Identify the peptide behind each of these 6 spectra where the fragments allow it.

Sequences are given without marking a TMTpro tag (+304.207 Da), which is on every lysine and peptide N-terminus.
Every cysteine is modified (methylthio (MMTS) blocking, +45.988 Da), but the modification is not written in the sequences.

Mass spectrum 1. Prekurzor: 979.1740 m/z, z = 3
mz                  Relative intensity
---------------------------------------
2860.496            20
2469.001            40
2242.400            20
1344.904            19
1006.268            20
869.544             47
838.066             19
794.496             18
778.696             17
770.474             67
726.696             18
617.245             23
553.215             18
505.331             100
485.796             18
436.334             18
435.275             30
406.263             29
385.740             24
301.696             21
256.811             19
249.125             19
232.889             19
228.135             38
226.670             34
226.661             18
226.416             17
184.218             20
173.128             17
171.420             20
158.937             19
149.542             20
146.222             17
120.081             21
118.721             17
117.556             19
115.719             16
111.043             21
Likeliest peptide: TVPPAVTGITFLSGGQSEEEASINLN (confidence 60%); else something unlisted (confidence 40%)
Fragment annotation: b1+ = 406.26, b2+ = 505.33, b5+ = 770.47, b6+ = 869.54, y2-H2O+ = 228.14, imm(F) = 120.08

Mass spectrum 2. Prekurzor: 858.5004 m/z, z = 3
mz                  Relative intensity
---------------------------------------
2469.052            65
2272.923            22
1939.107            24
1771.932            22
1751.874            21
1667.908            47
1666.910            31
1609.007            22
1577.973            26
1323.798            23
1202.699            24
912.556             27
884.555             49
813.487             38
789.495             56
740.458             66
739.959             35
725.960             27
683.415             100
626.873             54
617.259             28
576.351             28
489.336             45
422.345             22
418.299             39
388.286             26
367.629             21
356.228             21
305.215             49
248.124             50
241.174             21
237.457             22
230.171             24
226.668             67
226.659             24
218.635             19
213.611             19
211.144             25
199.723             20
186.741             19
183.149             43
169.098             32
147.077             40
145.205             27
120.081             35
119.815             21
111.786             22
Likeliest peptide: LKEGDTIIVPGVEGPIVTQ (confidence 90%)
Modifications: only the fixed ones | Elemental formula: C104[13C]14H199N23[15N]4O35 | Calculated mass: 2572.4973 Da | Cleavages seen: 8 of 18 | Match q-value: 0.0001 | Protein match: Eukaryotic translation initiation factor 5B (EIF5B, O60841) | Taxon: Homo sapiens
Fragment annotation: y1+ = 147.08, y2+ = 248.12, b1+ = 418.30, b5++ = 576.35, b6++ = 626.87, b7++ = 683.42, b8++ = 739.96, b9+ = 1577.97, b9++ = 789.50, cleaved tag = 305.22

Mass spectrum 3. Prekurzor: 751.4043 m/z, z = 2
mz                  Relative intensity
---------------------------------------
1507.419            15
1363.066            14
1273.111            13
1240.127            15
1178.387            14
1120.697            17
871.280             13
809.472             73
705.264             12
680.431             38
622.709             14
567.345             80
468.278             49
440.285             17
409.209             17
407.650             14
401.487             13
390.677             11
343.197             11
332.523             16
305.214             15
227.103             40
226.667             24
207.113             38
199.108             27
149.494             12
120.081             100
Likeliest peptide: YVLEPEISFT (confidence 45%); else something unlisted (confidence 55%)
Fragment annotation: b1+ = 468.28, b2+ = 567.35, b3+ = 680.43, b4+ = 809.47, a1+ = 440.29, EP-CO internal = 199.11, EP internal = 227.10, imm(F) = 120.08, cleaved tag = 305.21

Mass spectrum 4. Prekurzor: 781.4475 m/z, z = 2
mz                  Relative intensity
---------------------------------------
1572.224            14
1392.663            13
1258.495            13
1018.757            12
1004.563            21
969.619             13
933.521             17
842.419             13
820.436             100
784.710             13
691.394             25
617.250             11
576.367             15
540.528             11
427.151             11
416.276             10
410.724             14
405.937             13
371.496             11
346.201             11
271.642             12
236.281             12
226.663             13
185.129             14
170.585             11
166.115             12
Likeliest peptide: SLADELALVDVL (confidence 99%)
Modifications: only the fixed ones | Elemental formula: C64[13C]7H121N13[15N]2O23 | Calculated mass: 1560.8935 Da | Cleavages seen: 6 of 11 | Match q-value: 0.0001 | Protein match: L-lactate dehydrogenase B chain (LDHB, P07195) | Taxon: Homo sapiens
Fragment annotation: y3+ = 346.20, b3+ = 576.37, b4+ = 691.39, b5+ = 820.44, b6+ = 933.52, b7+ = 1004.56, LA internal = 185.13

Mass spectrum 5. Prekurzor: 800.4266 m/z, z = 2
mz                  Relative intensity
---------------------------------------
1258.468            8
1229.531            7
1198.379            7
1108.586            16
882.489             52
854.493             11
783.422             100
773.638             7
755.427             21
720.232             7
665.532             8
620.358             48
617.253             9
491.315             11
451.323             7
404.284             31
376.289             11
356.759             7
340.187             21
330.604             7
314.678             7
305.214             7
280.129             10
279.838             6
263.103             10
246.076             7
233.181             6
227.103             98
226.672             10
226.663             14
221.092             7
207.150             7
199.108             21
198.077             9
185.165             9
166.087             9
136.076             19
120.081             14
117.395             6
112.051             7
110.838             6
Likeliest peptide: VSEYVPEIVNF (confidence 99%)
Modifications: only the fixed ones | Elemental formula: C69[13C]7H115N13[15N]2O22 | Calculated mass: 1598.8517 Da | Cleavages seen: 8 of 10 | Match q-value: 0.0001 | Protein match: Cysteine--tRNA ligase, cytoplasmic (CARS1, P49589) | Taxon: Homo sapiens
Fragment annotation: y1+ = 166.09, y2+ = 280.13, b1+ = 404.28, b2+ = 491.32, b3+ = 620.36, b4+ = 783.42, b5+ = 882.49, b7+ = 1108.59, y2-NH3+ = 263.10, a1+ = 376.29, a4+ = 755.43, a5+ = 854.49, PE-CO internal = 199.11, PE internal = 227.10, PEI internal = 340.19, imm(F) = 120.08, imm(Y) = 136.08, cleaved tag = 305.21

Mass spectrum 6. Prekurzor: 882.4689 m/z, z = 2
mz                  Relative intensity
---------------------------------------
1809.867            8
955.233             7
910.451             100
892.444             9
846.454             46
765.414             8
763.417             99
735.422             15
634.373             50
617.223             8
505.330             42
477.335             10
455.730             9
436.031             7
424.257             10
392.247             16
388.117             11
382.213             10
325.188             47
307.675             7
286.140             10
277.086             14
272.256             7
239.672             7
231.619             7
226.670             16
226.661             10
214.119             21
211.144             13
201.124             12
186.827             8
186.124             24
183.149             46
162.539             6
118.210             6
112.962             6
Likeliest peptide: SIEEM(ox)PLNVADLI (confidence 65%); else something unlisted (confidence 35%)
Fragment annotation: b1+ = 392.25, b2+ = 505.33, b3+ = 634.37, b4+ = 763.42, b5+ = 910.45, b5-CH4SO+ = 846.45, b5-H2O+ = 892.44, a2+ = 477.34, a4+ = 735.42, PL-CO internal = 183.15, NV-CO internal = 186.12, PL internal = 211.14, NV internal = 214.12, EM(ox) internal = 277.09, VAD internal = 286.14, PLN internal = 325.19, PLNV internal = 424.26

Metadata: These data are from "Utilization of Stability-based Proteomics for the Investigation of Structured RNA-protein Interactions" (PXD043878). This one is from Homo sapiens. Cleavage enzyme: trypsin. Data were collected with HCD fragmentation on Orbitrap Exploris 480.